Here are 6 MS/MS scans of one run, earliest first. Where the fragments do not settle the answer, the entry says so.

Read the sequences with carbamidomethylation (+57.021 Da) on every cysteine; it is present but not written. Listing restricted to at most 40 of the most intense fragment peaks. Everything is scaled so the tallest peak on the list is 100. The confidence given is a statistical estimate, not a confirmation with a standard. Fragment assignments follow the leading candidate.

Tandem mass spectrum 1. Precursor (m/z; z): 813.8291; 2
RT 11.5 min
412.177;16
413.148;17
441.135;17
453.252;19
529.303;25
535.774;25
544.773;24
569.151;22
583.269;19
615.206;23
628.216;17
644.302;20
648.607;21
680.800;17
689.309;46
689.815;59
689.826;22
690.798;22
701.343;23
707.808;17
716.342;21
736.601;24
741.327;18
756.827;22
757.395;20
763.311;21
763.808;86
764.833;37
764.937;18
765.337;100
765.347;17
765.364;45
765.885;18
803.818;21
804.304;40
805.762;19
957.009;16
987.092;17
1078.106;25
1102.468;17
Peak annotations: y_4 (529.303) | b_4 (441.135) | b_6 (615.206) | y_6-H2O (765.337) | y_11-H3PO4++ (544.773) | precursor-H3PO4++ (764.833)
Suggested sequence: S[Phospho]SSVSSSAASS[Phospho]PERK (speculative, 30%); or S[Phospho]SSVSSSAAS[Phospho]SPERK (speculative, 10%); or SSS[Phospho]VSSSAASS[Phospho]PERK (speculative, 5%)
Positional isomers that this scan does not fully resolve.

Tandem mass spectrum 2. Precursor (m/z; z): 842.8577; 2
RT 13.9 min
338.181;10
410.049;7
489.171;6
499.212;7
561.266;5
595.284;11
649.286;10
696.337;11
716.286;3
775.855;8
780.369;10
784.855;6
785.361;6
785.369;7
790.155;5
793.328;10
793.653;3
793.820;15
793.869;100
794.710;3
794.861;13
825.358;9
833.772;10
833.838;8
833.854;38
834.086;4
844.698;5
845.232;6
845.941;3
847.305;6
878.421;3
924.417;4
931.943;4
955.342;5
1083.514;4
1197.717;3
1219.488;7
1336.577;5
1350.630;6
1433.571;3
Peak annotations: y_6 (716.286) | y_11 (1219.488) | y_14++ (793.328) | b_3 (338.181) | b_5 (595.284) | b_6 (696.337) | b_13-H2O (1433.571) | precursor-H3PO4++ (793.869) | precursor-H2O++ (833.854)
Suggested sequence: VHTQETSEGLDS[Phospho]SSK (speculative, 35%); or VHTQETSEGLDSSS[Phospho]K (speculative, 25%); or VHTQETSEGLDSS[Phospho]SK (speculative, 20%); or VHTQETS[Phospho]EGLDSSSK (speculative, 10%)
Positional isomers that this scan does not fully resolve.
Protein: Glutathione S-transferase C-terminal domain-containing protein (GSTCD, Q8NEC7)

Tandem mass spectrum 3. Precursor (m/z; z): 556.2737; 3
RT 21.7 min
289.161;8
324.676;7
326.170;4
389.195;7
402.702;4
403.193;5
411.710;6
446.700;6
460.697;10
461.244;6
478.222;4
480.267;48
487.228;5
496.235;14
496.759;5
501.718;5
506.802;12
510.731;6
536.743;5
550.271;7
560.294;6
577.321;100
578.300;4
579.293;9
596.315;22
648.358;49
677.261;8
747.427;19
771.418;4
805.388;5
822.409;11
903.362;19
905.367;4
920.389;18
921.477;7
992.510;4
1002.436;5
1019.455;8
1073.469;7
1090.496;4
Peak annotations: y_4 (480.267) | y_5 (577.321) | y_5++ (289.161) | y_6 (648.358) | y_7 (747.427) | b_7 (920.389) | b_7++ (460.697) | b_8 (1019.455) | b_9 (1090.496) | y_5-NH3 (560.294) | b_5-H3PO4 (596.315) | b_5-NH3 (677.261) | b_7-H3PO4 (822.409) | b_7-NH3 (903.362) | b_7-H3PO4++ (411.710) | b_8-H3PO4 (921.477) | b_8-NH3 (1002.436) | b_8-H3PO4++ (461.244) | b_8-NH3++ (501.718) | b_9-H3PO4 (992.510) | b_9-NH3 (1073.469) | b_9-H3PO4++ (496.759) | b_9-H2O++ (536.743) | precursor-H2O+++ (550.271) | int PEV (326.170)
Suggested sequence: QERLS[Phospho]PEVAPPAHR (good, 90%)
Molecular formula: C68H112N23O24P
Intensity explained: 80%
Protein: Smad nuclear-interacting protein 1 (SNIP1, Q8TAD8)

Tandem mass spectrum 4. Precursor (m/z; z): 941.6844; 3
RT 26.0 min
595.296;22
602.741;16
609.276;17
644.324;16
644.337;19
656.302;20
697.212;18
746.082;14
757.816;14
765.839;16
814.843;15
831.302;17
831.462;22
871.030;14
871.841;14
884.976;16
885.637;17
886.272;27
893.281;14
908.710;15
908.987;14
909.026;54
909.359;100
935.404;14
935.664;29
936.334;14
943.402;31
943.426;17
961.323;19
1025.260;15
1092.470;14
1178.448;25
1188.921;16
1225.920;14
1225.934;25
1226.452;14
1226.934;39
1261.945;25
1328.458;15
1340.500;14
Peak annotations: y_20++ (1225.934) | y_22+++ (884.976) | y_19-NH3++ (1188.921) | precursor-H3PO4+++ (909.026) | precursor-H2O+++ (935.664) | precursor-H3PO4+++ isotope (909.359)
Suggested sequence: GLMAGGRPEGQY[Phospho]SEDEDTDTDEY[Phospho]K (speculative, 10%); or GLMAGGRPEGQYS[Phospho]EDEDTDTDEY[Phospho]K (speculative, 10%); or GLMAGGRPEGQYS[Phospho]EDEDT[Phospho]DTDEYK (speculative, 5%); or GLMAGGRPEGQYS[Phospho]EDEDTDT[Phospho]DEYK (speculative, 5%)
Positional isomers that this scan does not fully resolve.

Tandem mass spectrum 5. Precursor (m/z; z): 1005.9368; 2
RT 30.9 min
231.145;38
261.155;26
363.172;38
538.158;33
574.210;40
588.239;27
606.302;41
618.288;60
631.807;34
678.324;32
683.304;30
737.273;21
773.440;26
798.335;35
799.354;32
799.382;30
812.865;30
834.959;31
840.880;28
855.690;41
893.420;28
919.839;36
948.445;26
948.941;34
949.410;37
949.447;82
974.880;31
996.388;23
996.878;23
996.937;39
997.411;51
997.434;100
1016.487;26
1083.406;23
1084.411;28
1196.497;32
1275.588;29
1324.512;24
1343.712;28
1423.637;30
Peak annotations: y_2 (261.155) | y_5 (618.288) | y_8 (996.388) | y_9 (1083.406) | y_10 (1196.497) | y_12 (1423.637) | y_14++ (812.865) | b_6 (588.239) | b_7-H2O (683.304) | b_8-NH3 (798.335) | precursor-H2O++ (996.937) | precursor-NH3++ (997.411) | y_9 isotope (1084.411)
Suggested sequence: NGNTNSLNLSS[Phospho]PNPMENK (good, 85%)
Molecular formula: C77H128N25O34PS
Intensity explained: 31%
Protein: Trinucleotide repeat-containing gene 6B protein (TNRC6B, Q9UPQ9)

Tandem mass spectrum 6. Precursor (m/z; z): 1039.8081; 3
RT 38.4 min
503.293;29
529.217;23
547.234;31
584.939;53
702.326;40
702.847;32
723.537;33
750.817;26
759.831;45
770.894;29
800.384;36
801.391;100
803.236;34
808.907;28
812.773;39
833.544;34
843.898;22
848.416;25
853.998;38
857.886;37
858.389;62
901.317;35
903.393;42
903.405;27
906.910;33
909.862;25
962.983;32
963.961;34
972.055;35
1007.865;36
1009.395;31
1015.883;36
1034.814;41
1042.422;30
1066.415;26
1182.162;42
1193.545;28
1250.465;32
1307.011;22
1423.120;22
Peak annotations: y_7 (848.416) | y_12++ (702.326) | y_14++ (800.384) | b_6 (547.234) | b_15++ (759.831) | b_17++ (857.886) | y_18-NH3++ (963.961) | b_6-H2O (529.217) | b_15-H2O++ (750.817) | b_17-H3PO4++ (808.907) | b_17++ isotope (858.389)
Suggested sequence: SSVSDAPVHIT[Phospho]ASGEPVPISEESEELDQK (speculative, 25%); or SSVSDAPVHITAS[Phospho]GEPVPISEESEELDQK (speculative, 20%); or S[Phospho]SVSDAPVHITASGEPVPISEESEELDQK (speculative, 5%)
Positional isomers that this scan does not fully resolve.

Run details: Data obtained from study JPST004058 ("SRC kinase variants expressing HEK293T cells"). Source organism: Homo sapiens. Experimental condition: strain: HEK293T; material: cell lysate; extract: TiO2 phosphopeptide enrichment. Proteolysis: trypsin.